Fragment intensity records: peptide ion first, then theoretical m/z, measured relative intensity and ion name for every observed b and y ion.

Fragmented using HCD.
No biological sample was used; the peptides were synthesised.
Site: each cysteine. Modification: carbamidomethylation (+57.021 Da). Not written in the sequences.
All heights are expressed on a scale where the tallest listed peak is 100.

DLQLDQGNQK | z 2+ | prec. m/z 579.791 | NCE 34
147.113	15	y(1)
229.118	63	b(2)
275.171	13	y(2)
287.651	1	y(5)++
345.164	3	y(6)++
357.177	58	b(3)
389.214	13	y(3)
446.236	53	y(4)
465.736	3	y(8)++
470.261	6	b(4)
574.294	42	y(5)
585.288	2	b(5)
689.321	90	y(6)
802.405	100	y(7)
930.464	27	y(8)

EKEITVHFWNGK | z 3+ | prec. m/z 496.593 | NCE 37
147.113	40	y(1)
204.134	55	y(2)
258.145	18	b(2)
318.177	66	y(3)
326.166	32	y(5)++
387.187	12	b(3)
394.696	86	y(6)++
419.227	3	b(7)++
444.230	12	y(7)++
494.754	18	y(8)++
500.271	3	b(4)
504.257	74	y(4)
551.296	19	y(9)++
601.319	5	b(5)
615.817	8	y(10)++
651.325	100	y(5)
671.333	7	b(11)++
700.388	5	b(6)
788.384	57	y(6)
887.452	12	y(7)
988.500	19	y(8)

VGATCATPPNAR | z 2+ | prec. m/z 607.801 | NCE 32
157.097	11	b(2)
175.119	3	y(1)
228.134	10	b(3)
246.156	2	y(2)
329.182	6	b(4)
443.714	3	y(8)++
457.252	7	y(4)
489.213	2	b(5)
494.237	2	y(9)++
554.305	100	y(5)
560.250	2	b(6)
655.352	43	y(6)
661.297	1	b(7)
726.389	41	y(7)
886.420	34	y(8)
969.446	1	b(10)
987.468	9	y(9)
1058.505	2	y(10)
1115.526	4	y(11)

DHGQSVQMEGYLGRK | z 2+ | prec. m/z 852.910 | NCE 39
147.113	3	y(1)
253.093	100	b(2)
310.115	31	b(3)
360.235	3	y(3)
438.173	12	b(4)
525.205	4	b(5)
693.404	18	y(6)
822.447	9	y(7)
953.487	14	y(8)
1081.546	14	y(9)
1180.614	5	y(10)
1267.646	17	y(11)
1452.726	10	y(13)

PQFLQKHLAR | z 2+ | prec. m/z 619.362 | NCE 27
175.119	17	y(1)
226.119	78	b(2)
246.156	12	y(2)
359.240	15	y(3)
373.187	39	b(3)
433.272	2	y(7)++
486.271	16	b(4)
496.299	48	y(4)
506.806	35	y(8)++
570.835	39	y(9)++
614.330	16	b(5)
624.394	33	y(5)
742.425	13	b(6)
752.453	42	y(6)
865.537	46	y(7)
879.484	2	b(7)
992.568	9	b(8)
1012.605	100	y(8)
1063.605	12	b(9)
1140.664	7	y(9)

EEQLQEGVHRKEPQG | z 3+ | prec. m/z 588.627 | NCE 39
204.098	22	y(2)
259.092	11	b(2)
301.151	100	y(3)
387.151	6	b(3)
426.228	15	y(7)++
430.193	2	y(4)
475.762	7	y(8)++
504.273	26	y(9)++
558.288	5	y(5)
568.794	26	y(10)++
632.823	21	y(11)++
689.365	30	y(12)++
714.389	15	y(6)
753.395	5	y(13)++
851.448	28	y(7)
950.517	5	y(8)
1007.538	21	y(9)
1136.581	17	y(10)
1264.639	7	y(11)

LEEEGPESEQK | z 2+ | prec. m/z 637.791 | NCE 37
147.113	11	y(1)
243.134	100	b(2)
275.171	28	y(2)
359.174	14	y(6)++
372.177	14	b(3)
387.685	2	y(7)++
404.214	11	y(3)
491.246	55	y(4)
620.289	12	y(5)
717.341	44	y(6)
774.363	90	y(7)
903.405	31	y(8)
1032.448	45	y(9)
1161.491	13	y(10)

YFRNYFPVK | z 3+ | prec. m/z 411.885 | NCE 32
147.113	100	y(1)
172.121	8	y(3)++
246.181	36	y(2)
291.145	5	b(4)++
311.139	5	b(2)
343.234	86	y(3)
372.677	3	b(5)++
462.259	8	y(7)++
467.240	11	b(3)
490.302	14	y(4)
535.793	31	y(8)++
581.283	85	b(4)
744.346	42	b(5)
891.415	9	b(6)

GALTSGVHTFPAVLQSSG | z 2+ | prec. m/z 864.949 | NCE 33
129.066	6	b(2)
163.071	31	y(2)
242.150	83	b(3)
250.103	17	y(3)
343.198	13	b(4)
378.162	19	y(4)
486.251	4	b(10)++
491.246	9	y(5)
534.777	10	b(11)++
570.296	21	b(12)++
586.320	5	b(7)
619.830	9	b(13)++
723.378	32	b(8)
758.404	10	y(8)
824.426	50	b(9)
971.495	91	b(10)
1068.547	6	b(11)
1139.584	86	b(12)
1238.653	100	b(13)
1351.737	39	b(14)
1479.795	5	b(15)

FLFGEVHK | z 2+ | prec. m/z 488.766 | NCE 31
147.113	4	y(1)
261.160	25	b(2)
284.172	27	y(2)
358.690	5	y(6)++
383.240	7	y(3)
415.232	3	y(7)++
512.283	4	y(4)
569.304	28	y(5)
716.373	100	y(6)
829.457	13	y(7)

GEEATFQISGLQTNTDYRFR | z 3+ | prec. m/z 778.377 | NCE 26
175.119	2	y(1)
187.071	35	b(2)
316.114	18	b(3)
321.180	2	y(4)++
387.151	8	b(4)
488.199	10	b(5)
536.762	2	y(8)++
635.267	2	b(6)
641.352	8	y(4)
685.844	19	y(11)++
729.360	74	y(12)++
756.379	2	y(5)
785.902	55	y(13)++
849.932	70	y(14)++
876.410	6	b(8)
923.466	100	y(15)++
973.990	79	y(16)++
1009.508	42	y(17)++
1074.029	25	y(18)++

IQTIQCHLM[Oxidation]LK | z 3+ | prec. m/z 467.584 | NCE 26
147.113	4	y(1)
242.150	20	b(2)
260.197	3	y(2)
343.198	4	b(3)
407.232	4	y(3)
409.207	1	y(6)++
473.236	10	y(7)++
520.316	4	y(4)
529.778	13	y(8)++
580.302	100	y(9)++
627.820	3	b(10)++
644.331	22	y(10)++
657.375	5	y(5)
817.406	9	y(6)
945.464	12	y(7)
1058.549	2	y(8)